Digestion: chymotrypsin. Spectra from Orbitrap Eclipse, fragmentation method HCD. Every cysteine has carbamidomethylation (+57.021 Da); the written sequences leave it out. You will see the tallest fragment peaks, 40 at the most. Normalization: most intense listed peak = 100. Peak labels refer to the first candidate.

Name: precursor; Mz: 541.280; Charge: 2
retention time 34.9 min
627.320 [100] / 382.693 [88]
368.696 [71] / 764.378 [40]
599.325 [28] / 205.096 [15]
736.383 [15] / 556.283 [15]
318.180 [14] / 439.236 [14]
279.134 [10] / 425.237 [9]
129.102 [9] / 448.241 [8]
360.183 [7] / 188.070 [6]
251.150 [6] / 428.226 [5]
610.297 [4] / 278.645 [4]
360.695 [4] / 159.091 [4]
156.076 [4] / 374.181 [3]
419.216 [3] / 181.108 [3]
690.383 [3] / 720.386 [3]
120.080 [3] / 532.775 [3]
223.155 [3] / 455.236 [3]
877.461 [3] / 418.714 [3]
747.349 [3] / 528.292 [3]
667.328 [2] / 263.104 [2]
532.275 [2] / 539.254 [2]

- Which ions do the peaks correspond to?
  205.096 -> y1 +W, 318.180 -> y2 +L, 455.236 -> y3 +H, 428.226 -> b4, 556.283 -> b5 +Q, 278.645 -> b5++, 627.320 -> b6 +A, 764.378 -> b7 +H, 382.693 -> b7++, 877.461 -> b8 +L, 439.236 -> b8++, 539.254 -> b5-NH3, 610.297 -> b6-NH3, 747.349 -> b7-NH3, 374.181 -> b7-NH3++, 599.325 -> a6, 736.383 -> a7, 532.275 -> prec-H2O++, 223.155 -> internal HL-CO, 251.150 -> internal HL, 159.091 -> immonium W, 532.775 -> prec-H2O++ isotope

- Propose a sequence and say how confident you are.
  RAAEQAHLW [0.99]

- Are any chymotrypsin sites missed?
  Missed cleavages: 1; C-terminal to L8.

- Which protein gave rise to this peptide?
  Clathrin heavy chain 2 (CLTCL1, P53675), residues 1350 to 1358 (shared; other genes: 1).

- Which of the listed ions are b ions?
  b4, b5, b6, b7 and b8.

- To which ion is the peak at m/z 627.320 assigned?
  m/z 627.320 corresponds to b6, i.e. the first 6 residues (RAAEQA), charge 1+.